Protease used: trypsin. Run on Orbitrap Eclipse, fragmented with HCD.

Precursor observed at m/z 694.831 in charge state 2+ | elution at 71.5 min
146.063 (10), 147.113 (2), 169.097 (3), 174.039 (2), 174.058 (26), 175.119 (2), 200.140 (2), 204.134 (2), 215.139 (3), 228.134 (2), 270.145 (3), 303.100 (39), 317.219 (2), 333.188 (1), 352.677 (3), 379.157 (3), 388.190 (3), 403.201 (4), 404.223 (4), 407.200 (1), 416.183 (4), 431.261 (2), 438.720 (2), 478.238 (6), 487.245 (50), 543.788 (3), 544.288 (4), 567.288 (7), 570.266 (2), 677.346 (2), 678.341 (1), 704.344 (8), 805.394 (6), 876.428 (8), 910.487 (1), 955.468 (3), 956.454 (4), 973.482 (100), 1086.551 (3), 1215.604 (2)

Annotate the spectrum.
175.12  y1
333.19  y3
404.22  y4
567.29  y5
704.34  y6
352.68  y6^2+
805.39  y7
403.20  y7^2+
876.43  y8
438.72  y8^2+
973.48  y9
487.25  y9^2+
543.79  y10^2+
1215.60  y11
174.06  b1
303.10  b2
416.18  b3
955.47  y9-18
956.45  y9-17
478.24  y9-18^2+
146.06  a1
388.19  a3
169.10  int. PA
270.15  int. PAT
407.20  int. PATH
570.27  int. PATHY
544.29  y10^2+ M+1

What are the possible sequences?
[Acetyl]-MEIPATHYAASR - 99%

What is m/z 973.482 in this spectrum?
That's y9 at m/z 973.482, in other words the last 9 residues (PATHYAASR), charge 1+.

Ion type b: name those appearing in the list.
b1, b2 and b3.

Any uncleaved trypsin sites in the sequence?
No.